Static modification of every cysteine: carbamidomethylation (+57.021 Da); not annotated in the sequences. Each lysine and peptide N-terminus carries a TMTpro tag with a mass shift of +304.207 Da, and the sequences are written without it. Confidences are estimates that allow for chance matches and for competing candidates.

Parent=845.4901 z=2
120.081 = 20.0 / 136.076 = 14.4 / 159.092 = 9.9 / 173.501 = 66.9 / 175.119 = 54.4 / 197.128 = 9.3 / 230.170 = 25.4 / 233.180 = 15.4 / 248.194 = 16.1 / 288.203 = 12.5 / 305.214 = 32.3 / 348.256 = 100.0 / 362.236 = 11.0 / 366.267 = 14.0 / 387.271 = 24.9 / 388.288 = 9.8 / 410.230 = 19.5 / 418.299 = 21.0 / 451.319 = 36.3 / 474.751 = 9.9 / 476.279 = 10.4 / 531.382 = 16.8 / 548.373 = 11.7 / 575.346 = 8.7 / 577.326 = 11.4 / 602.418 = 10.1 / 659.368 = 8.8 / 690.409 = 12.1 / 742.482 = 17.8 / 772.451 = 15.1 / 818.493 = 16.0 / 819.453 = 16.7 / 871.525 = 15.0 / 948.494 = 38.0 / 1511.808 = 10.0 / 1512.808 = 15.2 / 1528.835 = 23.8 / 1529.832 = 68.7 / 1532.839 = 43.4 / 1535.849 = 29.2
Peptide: GNTLEEILEVLR, firm, 99%
Molecular formula: C68[13C]7H129N17[15N]2O24
Theoretical neutral mass: 1688.9633 Da
Matched intensity: 28%
Bond coverage: 9 of 11
Protein match: Serine protease inhibitor A3M (Serpina3m, Q63556)
Location: 84-95
Organism: Rattus norvegicus
Neutral mass: 1688.966 Da
Order taken from the database: I7-E9
Peaks accounted for: 175.12 is y1, 288.20 is y2, 305.21 is whole tag, 362.24 is b1, 387.27 is y3, 476.28 is b2, 577.33 is b3, 690.41 is b4, 742.48 is y6, 819.45 is b5, 871.53 is y7, 948.49 is b6

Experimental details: The sample was sourced from Rattus norvegicus. Sample conditions: material: whole brain. The sample was digested using trypsin. Fragment spectra were generated by HCD and measured on Orbitrap Fusion.